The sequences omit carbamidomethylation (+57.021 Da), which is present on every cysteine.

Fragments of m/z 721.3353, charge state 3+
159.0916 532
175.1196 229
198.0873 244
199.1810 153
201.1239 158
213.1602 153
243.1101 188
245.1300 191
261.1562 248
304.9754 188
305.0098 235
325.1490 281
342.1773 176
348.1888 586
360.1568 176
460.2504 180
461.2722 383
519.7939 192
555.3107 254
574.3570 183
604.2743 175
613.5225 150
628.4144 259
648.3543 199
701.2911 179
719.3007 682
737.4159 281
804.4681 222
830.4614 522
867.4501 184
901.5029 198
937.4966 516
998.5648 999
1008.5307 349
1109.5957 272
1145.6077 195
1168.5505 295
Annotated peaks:
y2 +NK 261.1562
y3 +S 348.1888
y4 +I 461.2722
y5 +L 574.3570
y6 +Y 737.4159
y8 +AE 937.4966
y9 +A 1008.5307
b2 +QN 243.1101
b3 +V 342.1773
b5 +FD 604.2743
b6 +D 719.3007
y8-H2O²⁺ 460.2504
b3-NH3 325.1490
b6-H2O 701.2911
int(IS) 201.1239
Match: QNVFDDFQCAAEYLISNK (confidence 99%)
Theoretical neutral mass: 2160.9786 Da
Matched intensity: 43%
Backbone bonds with an ion: 11 of 17
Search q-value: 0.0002
Measured neutral mass: 2160.984 Da
Residues the ladder does not order: Q1-N2, F4-D5, F7-C9, A11-E12, N17-K18

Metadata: The digesting enzyme was trypsin. Data were collected with HCD fragmentation on Q Exactive HF-X.